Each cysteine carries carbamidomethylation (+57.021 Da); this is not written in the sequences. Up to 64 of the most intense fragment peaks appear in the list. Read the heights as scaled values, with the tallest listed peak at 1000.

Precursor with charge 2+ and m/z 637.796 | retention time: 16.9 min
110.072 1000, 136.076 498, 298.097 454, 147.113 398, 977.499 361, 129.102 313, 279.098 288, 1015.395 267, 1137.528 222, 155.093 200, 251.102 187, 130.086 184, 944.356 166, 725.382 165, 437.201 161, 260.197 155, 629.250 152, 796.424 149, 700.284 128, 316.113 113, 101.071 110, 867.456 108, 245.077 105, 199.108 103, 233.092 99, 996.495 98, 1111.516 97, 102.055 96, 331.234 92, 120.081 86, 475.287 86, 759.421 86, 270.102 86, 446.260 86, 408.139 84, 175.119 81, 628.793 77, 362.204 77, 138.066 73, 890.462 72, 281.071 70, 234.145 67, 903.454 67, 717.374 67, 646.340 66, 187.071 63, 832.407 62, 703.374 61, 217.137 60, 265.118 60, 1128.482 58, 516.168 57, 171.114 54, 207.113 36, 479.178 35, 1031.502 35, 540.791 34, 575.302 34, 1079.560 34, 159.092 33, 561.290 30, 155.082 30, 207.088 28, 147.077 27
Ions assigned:
imm. E 102.055
imm. H 110.072
y(1)-H2O 129.102
y(1)-NH3 130.086
y(1) 147.113
int. DA 187.071
int. ED 245.077
y(2) 260.197
a(2) 270.102
b(2) 298.097
int. AED 316.113
y(3) 331.234
y(4) 446.260
b(4) 516.168
y(5) 575.302
parent-H2O++ 628.793
b(5) 629.250
y(6) 646.340
b(6) 700.284
y(7) 759.421
y(8) 890.462
b(8) 944.356
y(9) 977.499
b(9) 1015.395
b(10) 1128.482
y(10) 1137.528
Best hit: HCSMLAEDAIK
Reliability: confident
Elemental formula: C52H87N15O18S2
Monoisotopic mass: 1273.5795 Da
Intensity explained: 57%
From protein: Iron-sulfur cluster assembly enzyme ISCU (ISCU, Q9H1K1)
Order not shown by the fragments: none

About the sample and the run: The sample under study is from Homo sapiens. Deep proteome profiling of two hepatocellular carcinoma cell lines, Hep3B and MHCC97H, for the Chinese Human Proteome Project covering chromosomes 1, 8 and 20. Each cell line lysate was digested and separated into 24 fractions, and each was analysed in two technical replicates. Conditions of this sample: run type: fraction series; strain: Hep3B; material: cells; health: hepatocellular carcinoma; method: Q Exactive, data-dependent LC-MS/MS; fraction: fraction 21. Fragmentation type: HCD.